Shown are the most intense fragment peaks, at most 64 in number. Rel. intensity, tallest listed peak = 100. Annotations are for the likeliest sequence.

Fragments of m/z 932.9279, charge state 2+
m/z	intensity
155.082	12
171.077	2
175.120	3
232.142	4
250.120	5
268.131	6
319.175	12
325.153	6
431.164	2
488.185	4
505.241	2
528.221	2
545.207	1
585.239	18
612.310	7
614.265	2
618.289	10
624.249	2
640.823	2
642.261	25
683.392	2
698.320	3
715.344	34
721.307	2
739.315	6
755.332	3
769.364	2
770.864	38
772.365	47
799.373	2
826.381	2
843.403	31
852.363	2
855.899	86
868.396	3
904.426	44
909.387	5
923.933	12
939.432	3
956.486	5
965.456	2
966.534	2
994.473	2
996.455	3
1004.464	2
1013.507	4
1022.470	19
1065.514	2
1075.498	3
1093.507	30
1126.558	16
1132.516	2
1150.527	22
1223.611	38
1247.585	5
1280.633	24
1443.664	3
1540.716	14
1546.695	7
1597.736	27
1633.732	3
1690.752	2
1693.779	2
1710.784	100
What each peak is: 1710.784 y18, 855.899 y18++, 772.365 y8, 904.426 y19++, 770.864 y16++, 1223.611 y13, 715.344 y7, 843.403 y9, 1093.507 b12, 1597.736 y17, 642.261 b7, 1280.633 y14, 1150.527 b13, 1022.470 b11, 585.239 b6, 1126.558 y12, 1540.716 y16, 155.082 b2, 319.175 y3, 923.933 parent-H2O++, 618.289 y6, 612.310 y13++, 1546.695 b17, 739.315 b8, 325.153 b4, 268.131 b3, 956.486 y10, 250.120 b3-H2O, 909.387 b10, 1247.585 b14, 1013.507 y11, 232.142 y2, 488.185 internal P[Oxidation]GP[Oxidation]M[Oxidation]G, 698.320 y7-NH3, 1075.498 b12-H2O, 755.332 y8-NH3, 175.120 y1, 1633.732 b18, 1004.464 b11-H2O, 852.363 b9, 799.373 y17++, 826.381 y9-NH3, 528.221 internal PP[Oxidation]GP[Oxidation]M[Oxidation], 721.307 b8-H2O, 505.241 y5, 431.164 internal P[Oxidation]GP[Oxidation]M[Oxidation], 1132.516 b13-H2O, 994.473 a11, 640.823 y14++, 1690.752 b19, 1065.514 a12, 171.077 internal P[Oxidation]G, 624.249 b7-H2O, 614.265 a7
Call: GPP[Oxidation]GP[Oxidation]M[Oxidation]GPP[Oxidation]GLAGPP[Oxidation]GESGR [good, 90%]
Mods: oxidation on P3, oxidation on P5, oxidation on M6, oxidation on P9 and oxidation on P15 | Error: -0.5 ppm | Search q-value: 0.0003 | Protein's organism: Sus scrofa

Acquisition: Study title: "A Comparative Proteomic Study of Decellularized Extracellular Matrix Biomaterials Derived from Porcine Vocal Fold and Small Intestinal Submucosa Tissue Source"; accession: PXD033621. The sample comes from Sus scrofa. Proteolysis: trypsin. What were the spectra measured on? Orbitrap Fusion.